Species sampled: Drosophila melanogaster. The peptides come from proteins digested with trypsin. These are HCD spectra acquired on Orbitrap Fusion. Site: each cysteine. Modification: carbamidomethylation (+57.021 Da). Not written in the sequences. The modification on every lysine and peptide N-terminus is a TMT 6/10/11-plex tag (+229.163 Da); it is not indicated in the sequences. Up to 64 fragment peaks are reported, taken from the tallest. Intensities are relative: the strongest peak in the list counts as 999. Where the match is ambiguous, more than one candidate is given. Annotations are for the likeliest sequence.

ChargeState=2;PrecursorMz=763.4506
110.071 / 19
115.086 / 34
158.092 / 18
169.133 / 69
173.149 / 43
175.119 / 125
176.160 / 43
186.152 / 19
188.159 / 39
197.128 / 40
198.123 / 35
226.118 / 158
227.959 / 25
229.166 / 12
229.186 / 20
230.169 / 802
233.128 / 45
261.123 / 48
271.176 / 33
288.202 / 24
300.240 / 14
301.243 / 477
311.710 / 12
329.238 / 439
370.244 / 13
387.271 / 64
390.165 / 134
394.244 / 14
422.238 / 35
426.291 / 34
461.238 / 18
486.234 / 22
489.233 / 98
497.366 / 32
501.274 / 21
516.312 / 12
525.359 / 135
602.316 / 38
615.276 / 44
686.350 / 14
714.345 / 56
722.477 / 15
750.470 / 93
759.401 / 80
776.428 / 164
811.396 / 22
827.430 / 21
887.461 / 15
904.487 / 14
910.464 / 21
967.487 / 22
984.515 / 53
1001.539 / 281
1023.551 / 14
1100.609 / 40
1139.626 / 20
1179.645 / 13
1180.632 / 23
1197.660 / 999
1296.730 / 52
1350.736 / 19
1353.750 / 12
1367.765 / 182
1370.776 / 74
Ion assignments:
  175.12 y1
  288.20 y2
  387.27 y3
  516.31 y4
  776.43 y6
  904.49 y7
  1001.54 y8
  501.27 y8^2+
  1100.61 y9
  1197.66 y10
  329.24 b1
  426.29 b2
  525.36 b3
  750.47 b5
  1139.63 b8
  158.09 y1-17
  271.18 y2-17
  370.24 y3-17
  759.40 y6-17
  887.46 y7-17
  984.52 y8-17
  1179.65 y10-18
  1180.63 y10-17
  301.24 a1
  497.37 a3
  722.48 a5
  169.13 internal-PV-28
  197.13 internal-PV
  198.12 internal-PQ-28
  226.12 internal-PQ
  233.13 internal-PY-28
  261.12 internal-PY
  390.17 internal-PYE
  422.24 internal-PVPQ
  486.23 internal-PQPY
  489.23 internal-PYEV
  602.32 internal-PYEVI
  615.28 internal-PQPYE
  714.35 internal-PQPYEV
  230.17 tag ion
Best match: VPVPQPYEVIR [secure]
Bonds covered: 9 of 10
Protein's organism: Drosophila melanogaster
Order not shown by the fragments: P6-Y7